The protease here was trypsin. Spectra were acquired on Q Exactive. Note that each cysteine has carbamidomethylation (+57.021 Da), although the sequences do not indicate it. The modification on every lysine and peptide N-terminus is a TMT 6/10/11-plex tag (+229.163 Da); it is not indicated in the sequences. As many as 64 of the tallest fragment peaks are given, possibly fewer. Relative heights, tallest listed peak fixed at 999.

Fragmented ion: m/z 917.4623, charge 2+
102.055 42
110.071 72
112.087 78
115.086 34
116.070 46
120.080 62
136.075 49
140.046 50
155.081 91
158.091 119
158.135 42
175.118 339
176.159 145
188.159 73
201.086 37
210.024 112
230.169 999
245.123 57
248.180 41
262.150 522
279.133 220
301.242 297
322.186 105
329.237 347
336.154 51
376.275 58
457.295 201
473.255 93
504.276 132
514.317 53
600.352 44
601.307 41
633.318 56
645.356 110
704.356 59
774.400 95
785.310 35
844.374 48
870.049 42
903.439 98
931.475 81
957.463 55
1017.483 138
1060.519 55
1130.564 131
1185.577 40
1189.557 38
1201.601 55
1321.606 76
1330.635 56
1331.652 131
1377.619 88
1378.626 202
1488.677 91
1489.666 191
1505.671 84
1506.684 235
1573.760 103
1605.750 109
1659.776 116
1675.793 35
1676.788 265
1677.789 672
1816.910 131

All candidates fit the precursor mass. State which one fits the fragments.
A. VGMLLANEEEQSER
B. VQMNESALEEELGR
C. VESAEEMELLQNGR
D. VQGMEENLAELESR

It is D, VQGMEENLAELESR. Count of matched b and y ions: 3 for A, 5 for B, 3 for C and 20 for D.

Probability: 99%
Peak annotations:
immonium E: 102.055
immonium R-NH3: 112.087
y(1)-NH3: 158.091
y(1): 175.118
whole tag: 230.169
y(2)-NH3: 245.123
y(2): 262.150
a(1): 301.242
b(1): 329.237
b(2): 457.295
y(4): 504.276
b(3): 514.317
y(5): 633.318
b(4): 645.356
y(6): 704.356
b(5): 774.400
b(6): 903.439
y(8): 931.475
b(7): 1017.483
y(9): 1060.519
b(8): 1130.564
y(10): 1189.557
b(9): 1201.601
b(10): 1330.635
y(12): 1377.619
y(13): 1505.671